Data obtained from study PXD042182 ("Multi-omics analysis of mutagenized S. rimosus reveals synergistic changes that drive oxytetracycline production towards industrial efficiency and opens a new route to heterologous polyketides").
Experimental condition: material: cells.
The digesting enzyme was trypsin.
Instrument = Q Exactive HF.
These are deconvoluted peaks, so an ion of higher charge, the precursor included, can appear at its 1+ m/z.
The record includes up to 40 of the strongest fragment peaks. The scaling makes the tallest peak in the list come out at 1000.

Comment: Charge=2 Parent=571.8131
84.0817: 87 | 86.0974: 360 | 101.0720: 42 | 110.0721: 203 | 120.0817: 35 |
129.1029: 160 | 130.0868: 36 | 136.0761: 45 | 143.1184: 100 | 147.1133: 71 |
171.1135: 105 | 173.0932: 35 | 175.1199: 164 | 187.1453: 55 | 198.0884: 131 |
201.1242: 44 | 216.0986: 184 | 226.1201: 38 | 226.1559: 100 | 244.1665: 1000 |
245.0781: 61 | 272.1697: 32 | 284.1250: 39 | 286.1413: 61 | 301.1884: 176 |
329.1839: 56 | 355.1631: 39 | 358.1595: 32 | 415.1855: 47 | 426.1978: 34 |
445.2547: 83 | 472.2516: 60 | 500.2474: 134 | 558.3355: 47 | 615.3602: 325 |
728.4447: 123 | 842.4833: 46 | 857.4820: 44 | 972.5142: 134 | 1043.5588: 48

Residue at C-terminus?
Arginine, symbol R.

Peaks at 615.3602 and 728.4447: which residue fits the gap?
Spacing 113.0845 -> leucine or isoleucine (L/I), residue mass 113.0841.

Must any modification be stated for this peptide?
None to report.

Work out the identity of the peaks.
86.0974 L/I immonium, 101.0720 Q immonium, 143.1184 a2, 171.1135 b2, 175.1199 y1, 286.1413 b3, 358.1595 internal-DEL, 415.1855 b4, 445.2547 y4, 558.3355 y5, 615.3602 y6, 728.4447 y7, 857.4820 y8, 972.5142 y9, 1043.5588 y10

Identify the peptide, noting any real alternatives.
1. VADELGIAQAR (0.99)

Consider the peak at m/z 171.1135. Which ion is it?
At m/z 171.1135: b2, corresponding to the first 2 residues (VA), charge 1+.